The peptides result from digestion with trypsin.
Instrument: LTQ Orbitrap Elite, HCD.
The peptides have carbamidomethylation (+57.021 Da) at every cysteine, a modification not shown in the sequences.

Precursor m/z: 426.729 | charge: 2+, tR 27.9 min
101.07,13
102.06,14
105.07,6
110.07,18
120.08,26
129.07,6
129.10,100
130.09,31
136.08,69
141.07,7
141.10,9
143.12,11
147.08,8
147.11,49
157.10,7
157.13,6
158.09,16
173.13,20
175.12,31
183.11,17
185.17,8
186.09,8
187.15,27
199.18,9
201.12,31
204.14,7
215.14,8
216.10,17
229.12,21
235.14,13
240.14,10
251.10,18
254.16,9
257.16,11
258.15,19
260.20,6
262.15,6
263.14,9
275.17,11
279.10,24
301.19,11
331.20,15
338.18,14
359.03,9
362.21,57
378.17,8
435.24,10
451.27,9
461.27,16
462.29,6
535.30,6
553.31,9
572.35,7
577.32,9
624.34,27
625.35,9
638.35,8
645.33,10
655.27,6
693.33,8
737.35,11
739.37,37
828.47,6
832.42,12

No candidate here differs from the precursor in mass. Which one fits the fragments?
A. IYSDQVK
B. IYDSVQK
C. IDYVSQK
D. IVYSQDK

Best fit: C

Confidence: confident, 99%
Fragment annotation: imm Q 101.07 | y1-H2O 129.10 | y1-NH3 130.09 | imm Y 136.08 | y1 147.11 | a2 201.12 | b2 229.12 | y2-H2O 257.16 | y2-NH3 258.15 | y2 275.17 | y3 362.21 | int. DYV 378.17 | y4 461.27 | y5 624.34 | y6 739.37